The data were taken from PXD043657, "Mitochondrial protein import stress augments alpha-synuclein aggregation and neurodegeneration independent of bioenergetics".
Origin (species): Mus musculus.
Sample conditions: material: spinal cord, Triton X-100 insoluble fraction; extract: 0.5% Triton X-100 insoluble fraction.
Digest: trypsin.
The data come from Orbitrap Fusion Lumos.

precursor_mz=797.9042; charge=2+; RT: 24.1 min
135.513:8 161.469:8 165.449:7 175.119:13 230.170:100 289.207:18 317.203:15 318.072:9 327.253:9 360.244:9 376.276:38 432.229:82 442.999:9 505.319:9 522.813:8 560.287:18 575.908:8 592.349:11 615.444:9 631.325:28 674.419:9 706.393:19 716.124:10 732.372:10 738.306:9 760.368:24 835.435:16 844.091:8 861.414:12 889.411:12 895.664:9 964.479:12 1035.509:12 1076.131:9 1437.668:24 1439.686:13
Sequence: (+229.16)-SDQAEEGGSEK(+229.16) 99%
Mods: a TMT 6/10/11-plex tag on the N-terminus and a TMT 6/10/11-plex tag on K11 | Precursor error: +3.2 ppm | Share of listed intensity explained: 70% | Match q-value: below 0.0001 | Protein's organism: Mus musculus | Stretches of unproven order: none
Identified fragments:
135.513 8 ?
161.469 8 ?
165.449 7 ?
175.119 13 ?
230.170 100 cleaved tag
289.207 18 a(1)
317.203 15 b(1)
318.072 9 ?
327.253 9 ?
360.244 9 ?
376.276 38 y(1)
432.229 82 b(2)
442.999 9 ?
505.319 9 y(2)
522.813 8 ?
560.287 18 b(3)
575.908 8 ?
592.349 11 y(3)
615.444 9 ?
631.325 28 b(4)
674.419 9 ?
706.393 19 y(5)
716.124 10 ?
732.372 10 a(5)
738.306 9 ?
760.368 24 b(5)
835.435 16 y(6)
844.091 8 ?
861.414 12 a(6)
889.411 12 b(6)
895.664 9 ?
964.479 12 y(7)
1035.509 12 y(8)
1076.131 9 ?
1437.668 24 ?
1439.686 13 ?